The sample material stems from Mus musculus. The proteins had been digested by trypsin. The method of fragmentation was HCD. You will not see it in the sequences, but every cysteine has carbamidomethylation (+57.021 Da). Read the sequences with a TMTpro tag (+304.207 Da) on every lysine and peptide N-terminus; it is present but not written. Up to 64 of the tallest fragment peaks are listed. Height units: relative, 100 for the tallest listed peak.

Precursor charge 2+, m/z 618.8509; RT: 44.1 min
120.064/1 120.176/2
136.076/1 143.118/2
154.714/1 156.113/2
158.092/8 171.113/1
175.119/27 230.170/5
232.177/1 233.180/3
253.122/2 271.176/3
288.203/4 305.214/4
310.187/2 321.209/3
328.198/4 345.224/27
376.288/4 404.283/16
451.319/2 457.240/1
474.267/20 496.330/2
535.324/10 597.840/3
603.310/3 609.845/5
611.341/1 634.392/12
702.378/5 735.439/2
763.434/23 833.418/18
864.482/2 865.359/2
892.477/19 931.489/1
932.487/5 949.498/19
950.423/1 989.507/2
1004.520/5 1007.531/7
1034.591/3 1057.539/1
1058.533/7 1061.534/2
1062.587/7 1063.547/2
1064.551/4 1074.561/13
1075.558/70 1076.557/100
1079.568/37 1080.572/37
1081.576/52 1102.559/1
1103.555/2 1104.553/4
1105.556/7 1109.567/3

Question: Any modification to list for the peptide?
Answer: No, there is none to report.

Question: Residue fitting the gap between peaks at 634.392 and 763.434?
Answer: That is a gap of 129.042, so it matches glutamate (E) (residue mass 129.043).

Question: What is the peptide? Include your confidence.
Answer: {"VMVEEGLR": 0.99}

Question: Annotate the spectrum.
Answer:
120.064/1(?) 120.176/2(?)
136.076/1(?) 143.118/2(?)
154.714/1(?) 156.113/2(?)
158.092/8(y1-NH3) 171.113/1(?)
175.119/27(y1) 230.170/5(?)
232.177/1(?) 233.180/3(?)
253.122/2(?) 271.176/3(y2-NH3)
288.203/4(y2) 305.214/4(tag ion)
310.187/2(?) 321.209/3(?)
328.198/4(y3-NH3) 345.224/27(y3)
376.288/4(a1) 404.283/16(b1)
451.319/2(?) 457.240/1(y4-NH3)
474.267/20(y4) 496.330/2(?)
535.324/10(b2) 597.840/3(?)
603.310/3(y5) 609.845/5(prec-H2O++)
611.341/1(?) 634.392/12(b3)
702.378/5(y6) 735.439/2(a4)
763.434/23(b4) 833.418/18(y7)
864.482/2(a5) 865.359/2(?)
892.477/19(b5) 931.489/1(b6-H2O)
932.487/5(?) 949.498/19(b6)
950.423/1(?) 989.507/2(?)
1004.520/5(?) 1007.531/7(?)
1034.591/3(a7) 1057.539/1(?)
1058.533/7(?) 1061.534/2(?)
1062.587/7(b7) 1063.547/2(?)
1064.551/4(?) 1074.561/13(?)
1075.558/70(?) 1076.557/100(?)
1079.568/37(?) 1080.572/37(?)
1081.576/52(?) 1102.559/1(?)
1103.555/2(?) 1104.553/4(?)
1105.556/7(?) 1109.567/3(?)

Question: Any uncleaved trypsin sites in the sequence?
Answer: No missed cleavages.

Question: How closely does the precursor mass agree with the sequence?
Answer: The calculated m/z equals 618.8507; accordingly, the error equals +0.3 ppm.

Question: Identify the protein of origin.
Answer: Phosphatidylserine lipase ABHD16A (Abhd16a, Q9Z1Q2), residues 461 to 468.